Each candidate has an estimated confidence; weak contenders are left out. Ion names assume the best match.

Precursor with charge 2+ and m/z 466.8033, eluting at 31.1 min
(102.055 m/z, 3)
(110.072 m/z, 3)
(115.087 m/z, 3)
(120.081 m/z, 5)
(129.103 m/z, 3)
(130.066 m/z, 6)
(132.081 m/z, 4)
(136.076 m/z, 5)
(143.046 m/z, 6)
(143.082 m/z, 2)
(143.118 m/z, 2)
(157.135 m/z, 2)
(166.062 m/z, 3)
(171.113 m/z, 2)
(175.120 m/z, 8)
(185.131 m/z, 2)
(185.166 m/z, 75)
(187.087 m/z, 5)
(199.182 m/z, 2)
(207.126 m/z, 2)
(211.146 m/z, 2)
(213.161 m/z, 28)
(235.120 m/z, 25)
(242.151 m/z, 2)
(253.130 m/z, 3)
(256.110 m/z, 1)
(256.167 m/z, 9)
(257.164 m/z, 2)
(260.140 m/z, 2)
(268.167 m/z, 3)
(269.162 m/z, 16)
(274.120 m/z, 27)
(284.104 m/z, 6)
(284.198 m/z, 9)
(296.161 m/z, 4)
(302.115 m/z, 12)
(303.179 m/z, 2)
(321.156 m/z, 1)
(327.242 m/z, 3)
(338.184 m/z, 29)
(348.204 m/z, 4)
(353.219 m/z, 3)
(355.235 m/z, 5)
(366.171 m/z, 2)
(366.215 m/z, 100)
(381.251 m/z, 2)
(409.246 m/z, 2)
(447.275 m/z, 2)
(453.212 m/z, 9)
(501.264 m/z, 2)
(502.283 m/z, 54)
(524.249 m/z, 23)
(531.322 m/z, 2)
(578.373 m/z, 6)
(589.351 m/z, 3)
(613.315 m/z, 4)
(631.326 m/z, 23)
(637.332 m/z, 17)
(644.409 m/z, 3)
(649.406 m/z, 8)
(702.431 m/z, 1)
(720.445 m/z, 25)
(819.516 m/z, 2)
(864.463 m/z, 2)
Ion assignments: 269.16 is y2 | 366.22 is y3 | 578.37 is y5 | 649.41 is y6 | 720.45 is y7 | 819.52 is y8 | 213.16 is b2 | 284.20 is b3 | 355.24 is b4 | 348.20 is y3-H2O | 447.28 is y4-H2O | 185.17 is a2 | 327.24 is a4 | 115.09 is int. AA-CO | 143.08 is int. AA | 143.12 is int. VA-CO | 157.14 is int. AI-CO | 171.11 is int. VA | 185.13 is int. AI | 207.13 is int. PH-CO | 235.12 is int. PH | 242.15 is int. VAA | 256.17 is int. AAI | 381.25 is int. AIVP | 110.07 is H immonium
Leading candidate: LVAAIVPHI
Certainty: firm, 99%
Runners-up: n/a
Modifications: none
Precursor error: +7.0 ppm
Share of listed intensity explained: 54%
Precursor neutral mass: 931.592 Da
Order not fixed by the main ion series: I5-V6, H8-I9

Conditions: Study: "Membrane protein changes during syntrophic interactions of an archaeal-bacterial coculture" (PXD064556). The study's record names Nitratidesulfovibrio vulgaris str. Hildenborough and Methanococcus maripaludis S2. Proteins were proteolysed with trypsin. Measured on Orbitrap Exploris 480 (HCD).